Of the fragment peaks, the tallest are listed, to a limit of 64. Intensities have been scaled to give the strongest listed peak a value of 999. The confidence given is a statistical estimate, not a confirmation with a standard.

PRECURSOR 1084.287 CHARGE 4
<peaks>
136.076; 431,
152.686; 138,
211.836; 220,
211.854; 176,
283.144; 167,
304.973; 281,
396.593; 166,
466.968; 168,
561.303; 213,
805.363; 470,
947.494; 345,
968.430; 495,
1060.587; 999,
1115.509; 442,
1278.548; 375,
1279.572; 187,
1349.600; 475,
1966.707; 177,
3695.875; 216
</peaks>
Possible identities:
  LQANAHAIQLPIGAEDNFEGIIDLVENVAYFYEDDLGTR (60%)
Peak assignments: 1060.587 = b10, 968.430 = y8, 1349.600 = y11, 805.363 = y7, 1115.509 = y9, 136.076 = Imm-Y, 1278.548 = y10, 947.494 = b9, 561.303 = y5, 1279.572 = y10 isotope

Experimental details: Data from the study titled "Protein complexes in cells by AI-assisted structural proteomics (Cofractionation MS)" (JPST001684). The sample derives from Bacillus subtilis subsp. subtilis str. 168. The sample: strain: 168. Protease for the digest: trypsin. The instrument was Q Exactive.